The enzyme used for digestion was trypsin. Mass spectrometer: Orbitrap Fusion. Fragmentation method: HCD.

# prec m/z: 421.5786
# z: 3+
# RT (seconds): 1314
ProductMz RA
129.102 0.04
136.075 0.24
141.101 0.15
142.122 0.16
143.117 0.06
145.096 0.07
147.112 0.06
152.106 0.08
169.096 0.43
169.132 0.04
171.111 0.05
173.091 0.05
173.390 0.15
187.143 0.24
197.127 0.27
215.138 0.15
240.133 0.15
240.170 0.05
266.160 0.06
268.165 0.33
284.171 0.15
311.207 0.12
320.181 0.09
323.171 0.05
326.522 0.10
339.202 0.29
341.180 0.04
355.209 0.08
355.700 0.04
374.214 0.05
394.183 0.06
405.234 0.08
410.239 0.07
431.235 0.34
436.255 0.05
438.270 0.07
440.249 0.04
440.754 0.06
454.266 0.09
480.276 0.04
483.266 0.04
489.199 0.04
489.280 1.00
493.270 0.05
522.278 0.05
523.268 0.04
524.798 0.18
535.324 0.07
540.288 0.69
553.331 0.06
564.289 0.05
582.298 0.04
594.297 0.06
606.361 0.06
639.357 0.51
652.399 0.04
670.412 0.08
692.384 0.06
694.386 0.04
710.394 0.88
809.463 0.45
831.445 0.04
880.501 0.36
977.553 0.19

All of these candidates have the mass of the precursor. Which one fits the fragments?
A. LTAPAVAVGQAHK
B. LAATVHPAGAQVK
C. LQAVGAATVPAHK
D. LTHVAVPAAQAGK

A

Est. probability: 99%
Peaks accounted for: y1 = 147.11; y2 = 284.17; y3 = 355.21; y4 = 483.27; y5 = 540.29; y6 = 639.36; y6^2+ = 320.18; y7 = 710.39; y7^2+ = 355.70; y8 = 809.46; y8^2+ = 405.23; y9 = 880.50; y9^2+ = 440.75; y10 = 977.55; y10^2+ = 489.28; y10^3+ = 326.52; y11^2+ = 524.80; b2 = 215.14; b5 = 454.27; b6 = 553.33; y1-H2O = 129.10; y2-H2O = 266.16; b2-H2O = 197.13; b3-H2O = 268.17; b5-H2O = 436.26; b6-H2O = 535.32; b7-H2O = 606.36; a2 = 187.14; int(AP-CO) = 141.10; int(AV-CO) = 143.12; int(TA-CO) = 145.10; int(AP) = 169.10; int(AV) = 171.11; int(TA) = 173.09; int(APA) = 240.13; int(APAV) = 339.20; int(TAPA) = 341.18; int(GQAH) = 394.18; int(PAVAV) = 438.27